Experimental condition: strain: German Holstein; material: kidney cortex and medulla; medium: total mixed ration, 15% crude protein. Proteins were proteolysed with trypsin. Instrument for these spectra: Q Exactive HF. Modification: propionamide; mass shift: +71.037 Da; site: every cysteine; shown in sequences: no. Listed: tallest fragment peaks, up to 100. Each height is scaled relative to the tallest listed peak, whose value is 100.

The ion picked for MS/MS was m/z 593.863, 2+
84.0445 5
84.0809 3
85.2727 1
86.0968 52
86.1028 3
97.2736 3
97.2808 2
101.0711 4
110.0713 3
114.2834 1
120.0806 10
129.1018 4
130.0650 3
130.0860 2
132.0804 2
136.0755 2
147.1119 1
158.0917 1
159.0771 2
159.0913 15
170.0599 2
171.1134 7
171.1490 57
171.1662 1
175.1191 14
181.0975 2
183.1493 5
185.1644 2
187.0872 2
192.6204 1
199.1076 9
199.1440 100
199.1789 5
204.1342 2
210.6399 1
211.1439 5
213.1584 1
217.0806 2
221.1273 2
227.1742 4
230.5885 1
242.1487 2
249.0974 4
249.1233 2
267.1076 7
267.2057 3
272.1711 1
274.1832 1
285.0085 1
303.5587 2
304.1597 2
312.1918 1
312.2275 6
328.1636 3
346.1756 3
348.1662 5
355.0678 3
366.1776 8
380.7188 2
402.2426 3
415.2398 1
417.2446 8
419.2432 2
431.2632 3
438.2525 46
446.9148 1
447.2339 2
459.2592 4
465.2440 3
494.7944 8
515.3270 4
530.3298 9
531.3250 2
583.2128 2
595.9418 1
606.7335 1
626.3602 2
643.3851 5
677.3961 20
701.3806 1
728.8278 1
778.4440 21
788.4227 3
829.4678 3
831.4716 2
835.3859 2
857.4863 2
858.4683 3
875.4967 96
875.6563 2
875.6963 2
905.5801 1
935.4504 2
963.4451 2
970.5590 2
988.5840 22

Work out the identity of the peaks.
84.0445: imm(E-H2O), 86.0968: imm(L/I), 120.0806: imm(F), 158.0917: y1-NH3, 171.1134: internal-PT-CO, 171.1490: a2, 175.1191: y1, 181.0975: internal-PT-H2O, 183.1493: internal-LP-CO, 185.1644: internal-VL-CO, 199.1076: internal-PT, 199.1440: b2, 199.1789: internal-IL-CO, 211.1439: internal-LP, 213.1584: internal-VL, 221.1273: internal-TF-CO, 227.1742: internal-IL, 249.1233: internal-TF, 304.1597: y2, 312.1918: internal-LPT, 312.2275: b3, 328.1636: internal-PTF-H2O, 346.1756: internal-PTF, 380.7188: y6-H2O^2, 417.2446: y3, 438.2525: y7^2, 459.2592: internal-LPTF, 494.7944: y8^2, 530.3298: y4, 677.3961: y5, 701.3806: internal-PTFILE, 778.4440: y6, 857.4863: y7-H2O, 858.4683: y7-NH3, 875.4967: y7, 988.5840: y8

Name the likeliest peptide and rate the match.
VVLPTFILER (very high)

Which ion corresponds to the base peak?
The ion at m/z 199.1440 is b2, corresponding to the first 2 residues (VV), charge 1+.

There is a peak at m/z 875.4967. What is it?
At m/z 875.4967 the ion is y7, which denotes the last 7 residues (PTFILER), charge 1+.

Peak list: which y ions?
y1, y2, y3, y4, y5, y6, y7 and y8.